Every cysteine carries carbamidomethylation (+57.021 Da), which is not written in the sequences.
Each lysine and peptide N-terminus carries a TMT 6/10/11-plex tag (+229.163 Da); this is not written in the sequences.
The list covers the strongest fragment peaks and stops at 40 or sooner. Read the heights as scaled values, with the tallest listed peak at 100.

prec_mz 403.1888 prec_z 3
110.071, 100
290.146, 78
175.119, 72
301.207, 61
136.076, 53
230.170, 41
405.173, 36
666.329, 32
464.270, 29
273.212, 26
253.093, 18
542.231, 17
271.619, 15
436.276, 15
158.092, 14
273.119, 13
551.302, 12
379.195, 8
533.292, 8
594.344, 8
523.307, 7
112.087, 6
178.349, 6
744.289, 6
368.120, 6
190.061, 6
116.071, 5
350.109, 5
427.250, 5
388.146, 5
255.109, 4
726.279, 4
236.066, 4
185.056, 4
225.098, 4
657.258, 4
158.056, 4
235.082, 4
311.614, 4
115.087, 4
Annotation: 175.119: y_1 +R | 290.146: y_2 +D | 405.173: y_3 +D | 542.231: y_4 +H | 271.619: y_4 2+ | 657.258: y_5 +D | 744.289: y_6 +S | 301.207: b_1 +A | 464.270: b_2 +Y | 551.302: b_3 +S | 666.329: b_4 +D | 158.092: y_1-NH3 | 273.119: y_2-NH3 | 388.146: y_3-NH3 | 726.279: y_6-H2O | 533.292: b_3-H2O | 273.212: a_1 | 436.276: a_2 | 523.307: a_3 | 225.098: internal DH-CO | 253.093: internal DH | 368.120: internal DHD | 110.071: imm H | 112.087: imm R-NH3 | 136.076: imm Y | 230.170: cleaved tag
ID: AYSDHDDR
Estimated probability: 99%
Elemental formula: C47[13C]4H75N14[15N]O19; Calculated monoisotopic mass: 1206.5468 Da; Bond coverage: 7 of 7; From protein: Coiled-coil domain-containing protein 9 (CCDC9, Q9Y3X0); Measured neutral mass: 1206.545 Da; Stretches of unproven order: none

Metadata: The study's record names Homo sapiens and Mus musculus. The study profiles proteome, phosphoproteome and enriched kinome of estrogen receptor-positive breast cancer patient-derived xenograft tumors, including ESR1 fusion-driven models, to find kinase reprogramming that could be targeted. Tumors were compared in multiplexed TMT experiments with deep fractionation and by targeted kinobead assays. The sample: material: patient-derived xenograft tumor; clinical group: ER-positive breast cancer; fraction: 05. Digestion protease: trypsin. Run on LTQ Orbitrap, fragmented with HCD.